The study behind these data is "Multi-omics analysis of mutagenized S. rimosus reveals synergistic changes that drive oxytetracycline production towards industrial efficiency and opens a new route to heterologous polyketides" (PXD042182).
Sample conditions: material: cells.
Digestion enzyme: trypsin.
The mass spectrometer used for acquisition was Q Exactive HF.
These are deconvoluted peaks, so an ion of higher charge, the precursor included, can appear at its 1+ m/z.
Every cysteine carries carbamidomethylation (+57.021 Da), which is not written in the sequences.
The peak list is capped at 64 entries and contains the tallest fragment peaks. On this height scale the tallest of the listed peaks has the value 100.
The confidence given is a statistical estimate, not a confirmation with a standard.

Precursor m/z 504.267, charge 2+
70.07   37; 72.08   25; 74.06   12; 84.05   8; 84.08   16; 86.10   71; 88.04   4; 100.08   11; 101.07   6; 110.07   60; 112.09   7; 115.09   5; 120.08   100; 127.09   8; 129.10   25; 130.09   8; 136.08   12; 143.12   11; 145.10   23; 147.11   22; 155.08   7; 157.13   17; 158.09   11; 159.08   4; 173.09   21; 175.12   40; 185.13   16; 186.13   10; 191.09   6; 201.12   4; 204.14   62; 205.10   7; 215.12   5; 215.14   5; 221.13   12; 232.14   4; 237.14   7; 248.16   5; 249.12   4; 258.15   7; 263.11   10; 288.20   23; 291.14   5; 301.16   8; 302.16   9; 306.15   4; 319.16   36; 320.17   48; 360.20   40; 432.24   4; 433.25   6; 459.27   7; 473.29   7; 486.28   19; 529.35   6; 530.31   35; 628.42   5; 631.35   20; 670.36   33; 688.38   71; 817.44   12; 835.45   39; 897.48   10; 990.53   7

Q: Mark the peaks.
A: 74.06: immonium T, 86.10: immonium L/I, 112.09: immonium R-NH3, 120.08: immonium F, 145.10: a2, 155.08: b2-H2O, 158.09: y1-NH3, 159.08: int GT, 173.09: b2, 175.12: y1, 205.10: int FG, 215.12: y2-NH3, 221.13: int TF-CO, 232.14: y2, 249.12: int TF, 306.15: int TFG, 360.20: y4, 473.29: y5, 530.31: y6, 631.35: y7, 670.36: y8-H2O, 688.38: y8, 817.44: y9-H2O, 835.45: y9

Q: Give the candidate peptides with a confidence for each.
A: {"ATFGTGIGAGR": "99%"}